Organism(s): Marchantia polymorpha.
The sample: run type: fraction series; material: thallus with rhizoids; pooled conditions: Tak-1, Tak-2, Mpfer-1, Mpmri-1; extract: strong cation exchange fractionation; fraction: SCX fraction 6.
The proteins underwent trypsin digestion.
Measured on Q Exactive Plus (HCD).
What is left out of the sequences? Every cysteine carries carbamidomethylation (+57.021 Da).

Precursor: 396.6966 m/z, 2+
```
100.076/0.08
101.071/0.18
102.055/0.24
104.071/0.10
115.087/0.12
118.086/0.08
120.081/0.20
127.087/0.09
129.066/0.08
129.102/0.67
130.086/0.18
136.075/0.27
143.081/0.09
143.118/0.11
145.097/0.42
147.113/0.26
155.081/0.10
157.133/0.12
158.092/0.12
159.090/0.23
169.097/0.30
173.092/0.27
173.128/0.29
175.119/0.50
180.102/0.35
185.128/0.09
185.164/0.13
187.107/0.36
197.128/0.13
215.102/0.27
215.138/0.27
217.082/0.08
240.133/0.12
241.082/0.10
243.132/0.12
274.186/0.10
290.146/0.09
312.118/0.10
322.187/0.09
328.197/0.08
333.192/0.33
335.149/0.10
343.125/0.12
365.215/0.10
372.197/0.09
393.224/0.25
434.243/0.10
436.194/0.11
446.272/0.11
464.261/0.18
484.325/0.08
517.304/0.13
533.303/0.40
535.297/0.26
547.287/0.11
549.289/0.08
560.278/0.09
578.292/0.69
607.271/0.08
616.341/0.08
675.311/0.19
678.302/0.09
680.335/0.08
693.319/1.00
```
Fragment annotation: y1 +K 147.113, y2 +W 333.192, y3 +T 434.243, y5 +GS 578.292, y6 +D 693.319, b2 +VD 215.102, y1-18 129.102, y1-17 130.086, y5-18 560.278, y6-18 675.311, a2 187.107, immonium W 159.090
Proposed peptide: VDGSTWK [very strong]
Modified residues: none
Elemental formula: C35H53N9O12
Theoretical neutral mass: 791.3814 Da
Share of listed intensity explained: 35%
Bonds covered: 5 of 6